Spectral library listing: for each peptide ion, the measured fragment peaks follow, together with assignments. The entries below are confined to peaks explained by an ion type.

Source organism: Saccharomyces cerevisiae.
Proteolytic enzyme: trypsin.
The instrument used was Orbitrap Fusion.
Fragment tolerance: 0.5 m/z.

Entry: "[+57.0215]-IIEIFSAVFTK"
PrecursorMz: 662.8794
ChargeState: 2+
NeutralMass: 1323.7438
moz: [248.13,256.22,284.16,395.26,413.29,414.25,494.33,495.19,526.33,527.29,565.28,652.31,673.47,742.52,760.38,799.44,800.48,813.46,814.50,831.34,912.54,913.53,930.57,931.51,1023.57,1041.62,1042.57,1077.61,1154.68,1155.70,1178.65]
y: [23,469,228,262,438,80,170,53,286,72,161,164,71,32,55,438,202,199,64,60,316,138,163,74,34,1000,559,25,53,48,24]
label: ["y2","a2","b2","y3 or b3-H2O","b3","b3 isotope","y4","y4 isotope","b4","b4 isotope","y5","y6","b5","b6-H2O","b6","y7","y7 isotope","b7-H2O","b7-H2O isotope","b7","y8","y8 isotope","b8","b8 isotope","y9-H2O","y9","y9 isotope","b9","y10","y10 isotope","b10"]
Confidence: probable